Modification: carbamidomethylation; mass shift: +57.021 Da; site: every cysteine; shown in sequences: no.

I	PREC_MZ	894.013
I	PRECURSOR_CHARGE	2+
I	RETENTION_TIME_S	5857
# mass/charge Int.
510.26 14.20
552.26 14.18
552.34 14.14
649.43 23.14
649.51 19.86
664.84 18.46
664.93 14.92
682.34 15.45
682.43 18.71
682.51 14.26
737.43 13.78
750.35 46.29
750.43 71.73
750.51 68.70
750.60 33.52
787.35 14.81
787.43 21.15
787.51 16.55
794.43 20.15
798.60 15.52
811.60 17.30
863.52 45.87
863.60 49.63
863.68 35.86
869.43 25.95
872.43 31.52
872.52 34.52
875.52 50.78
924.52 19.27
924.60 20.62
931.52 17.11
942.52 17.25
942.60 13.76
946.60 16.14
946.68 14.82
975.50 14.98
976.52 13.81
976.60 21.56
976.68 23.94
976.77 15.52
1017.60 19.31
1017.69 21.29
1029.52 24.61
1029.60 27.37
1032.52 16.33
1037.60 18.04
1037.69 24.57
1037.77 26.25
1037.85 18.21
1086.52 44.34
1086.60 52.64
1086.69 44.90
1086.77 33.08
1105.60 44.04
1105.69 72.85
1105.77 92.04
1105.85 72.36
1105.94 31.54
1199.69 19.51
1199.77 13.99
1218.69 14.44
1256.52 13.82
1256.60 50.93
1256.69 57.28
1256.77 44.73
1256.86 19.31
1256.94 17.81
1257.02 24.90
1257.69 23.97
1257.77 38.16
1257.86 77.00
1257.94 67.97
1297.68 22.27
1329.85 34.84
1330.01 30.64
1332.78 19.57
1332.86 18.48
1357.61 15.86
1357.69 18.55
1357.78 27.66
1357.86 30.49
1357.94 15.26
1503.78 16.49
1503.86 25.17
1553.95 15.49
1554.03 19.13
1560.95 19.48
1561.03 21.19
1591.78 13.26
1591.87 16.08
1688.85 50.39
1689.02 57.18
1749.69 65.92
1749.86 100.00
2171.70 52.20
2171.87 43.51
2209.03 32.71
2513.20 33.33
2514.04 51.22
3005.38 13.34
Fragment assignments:
  649.43 y_6
  750.43 y_7
  863.60 y_8
  976.68 y_9
  1105.77 y_10
  1218.69 y_11
  1332.78 y_12
  1561.03 y_14
  682.43 b_6
  811.60 b_7
  924.60 b_8
  1037.77 b_9
  1554.03 b_14
  552.26 b_5-17
  794.43 b_7-17
Sequences that fit:
1. IILDNIELITNSTISK 90%
Monoisotopic mass: 1786.0088 Da
Backbone bonds with an ion: 9 of 15
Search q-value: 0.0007
Precursor neutral mass: 1786.011 Da
Residues the ladder does not order: L3-D4, N11-I14, S15-K16

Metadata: The study covers Mycoplasmoides genitalium G37 and Mycoplasma mycoides subsp. capri str. GM12. Recorded for this sample: strain: JCVI-Syn3A; material: membrane-enriched cell fraction; genotype: synthetic minimal genome; medium: SP4 medium with 3 mg/mL maltose; time: stationary phase; extract: trypsin/Lys-C digest, C18 cleanup. Protease: trypsin. The peptides were measured on LTQ Orbitrap Velos Pro. MS2 resolution: low (0.5 m/z tolerance).